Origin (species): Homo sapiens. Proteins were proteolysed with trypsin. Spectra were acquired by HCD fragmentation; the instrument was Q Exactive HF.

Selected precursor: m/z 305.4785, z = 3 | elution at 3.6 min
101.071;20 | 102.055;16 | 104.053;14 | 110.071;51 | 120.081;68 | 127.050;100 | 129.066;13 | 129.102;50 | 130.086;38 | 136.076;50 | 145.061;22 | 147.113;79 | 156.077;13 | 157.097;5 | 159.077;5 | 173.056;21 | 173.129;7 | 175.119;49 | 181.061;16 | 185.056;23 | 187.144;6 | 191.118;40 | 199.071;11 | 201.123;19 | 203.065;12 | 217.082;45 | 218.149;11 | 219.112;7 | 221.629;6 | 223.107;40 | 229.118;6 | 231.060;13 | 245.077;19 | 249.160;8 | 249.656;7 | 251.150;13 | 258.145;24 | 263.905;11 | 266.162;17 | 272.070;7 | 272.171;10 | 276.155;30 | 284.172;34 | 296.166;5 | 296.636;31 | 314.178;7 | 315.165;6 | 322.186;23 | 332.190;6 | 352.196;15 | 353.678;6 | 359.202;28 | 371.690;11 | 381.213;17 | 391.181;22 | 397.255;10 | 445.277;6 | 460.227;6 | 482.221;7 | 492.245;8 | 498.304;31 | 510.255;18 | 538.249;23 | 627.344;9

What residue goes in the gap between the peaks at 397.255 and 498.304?
The gap is 101.049, which matches threonine (T), residue mass 101.048.

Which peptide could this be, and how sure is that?
GDDETLHK, probability 99%

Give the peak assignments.
147.113: y1 +K | 284.172: y2 +H | 397.255: y3 +L | 498.304: y4 +T | 249.656: y4++ | 627.344: y5 +E | 314.178: y5++ | 371.690: y6++ +D | 173.056: b2 +GD | 129.102: y1-H2O | 130.086: y1-NH3 | 266.162: y2-H2O | 145.061: a2 | 352.196: int(TLH) | 102.055: imm(E) | 110.071: imm(H)

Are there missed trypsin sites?
There are none.

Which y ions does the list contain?
y1, y2, y3, y4, y5 and y6.

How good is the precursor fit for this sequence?
The expected m/z is 305.4787, making the error -0.5 ppm.

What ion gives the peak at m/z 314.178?
Assignment for m/z 314.178: y5++, i.e. the last 5 residues (ETLHK), charge 2+.